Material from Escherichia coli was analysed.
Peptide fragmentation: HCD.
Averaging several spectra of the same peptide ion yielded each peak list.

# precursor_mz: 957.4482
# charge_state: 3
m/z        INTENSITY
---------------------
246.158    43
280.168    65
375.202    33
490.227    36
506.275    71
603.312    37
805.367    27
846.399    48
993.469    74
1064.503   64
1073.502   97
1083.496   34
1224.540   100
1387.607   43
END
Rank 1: KLWTDGADGEPISLYC(cam)AFNELDEAR
How sure: 90%
Modified residues: carbamidomethylation on C16
Formula: C126H188N32O43S
Calculated mass: 2869.3229 Da
Intensity explained: 74%
Bonds covered: 10 of 24
Protein: DNA helicase II (uvrD, P03018)
Residues: 307-331
Ions assigned:
y2	246.158
y3	375.202
y4	490.227
y5	603.312
y7	846.399
y8	993.469
y9	1064.503
b10	1073.502
y10	1224.540
y11	1387.607